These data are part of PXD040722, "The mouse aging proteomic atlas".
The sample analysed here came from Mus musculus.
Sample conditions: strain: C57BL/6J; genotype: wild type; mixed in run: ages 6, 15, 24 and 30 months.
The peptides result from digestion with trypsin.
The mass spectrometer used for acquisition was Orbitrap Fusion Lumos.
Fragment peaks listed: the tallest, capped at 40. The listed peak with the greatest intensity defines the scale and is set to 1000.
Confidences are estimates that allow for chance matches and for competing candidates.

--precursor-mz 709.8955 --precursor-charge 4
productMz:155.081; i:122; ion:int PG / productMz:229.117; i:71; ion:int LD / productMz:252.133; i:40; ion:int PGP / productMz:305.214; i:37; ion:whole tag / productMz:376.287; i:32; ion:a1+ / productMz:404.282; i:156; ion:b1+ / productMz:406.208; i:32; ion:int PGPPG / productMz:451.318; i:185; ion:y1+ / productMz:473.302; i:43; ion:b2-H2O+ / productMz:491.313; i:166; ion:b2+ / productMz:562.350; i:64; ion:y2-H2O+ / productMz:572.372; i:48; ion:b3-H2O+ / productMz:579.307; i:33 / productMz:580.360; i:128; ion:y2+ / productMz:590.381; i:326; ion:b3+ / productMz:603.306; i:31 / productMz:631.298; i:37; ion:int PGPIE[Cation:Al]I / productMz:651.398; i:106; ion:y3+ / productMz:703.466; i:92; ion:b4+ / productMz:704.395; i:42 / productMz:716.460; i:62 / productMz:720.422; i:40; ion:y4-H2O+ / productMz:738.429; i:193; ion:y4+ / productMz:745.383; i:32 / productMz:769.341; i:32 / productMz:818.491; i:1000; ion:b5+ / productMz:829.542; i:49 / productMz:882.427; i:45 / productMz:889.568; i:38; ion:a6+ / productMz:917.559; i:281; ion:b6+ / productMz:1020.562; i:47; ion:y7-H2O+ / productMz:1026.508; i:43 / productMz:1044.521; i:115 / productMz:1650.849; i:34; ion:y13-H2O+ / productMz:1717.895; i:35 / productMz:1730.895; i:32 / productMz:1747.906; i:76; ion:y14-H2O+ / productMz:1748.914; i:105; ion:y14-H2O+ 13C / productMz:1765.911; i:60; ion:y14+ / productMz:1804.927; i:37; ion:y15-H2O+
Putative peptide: [TMTpro]-VSVLDVPGPPGPIEISNVSAEK[TMTpro] plus an aluminium ion in place of three protons (+23.958 Da), site not determined (fairly confident, 90%)
Protein: Titin (Ttn, A2ASS6)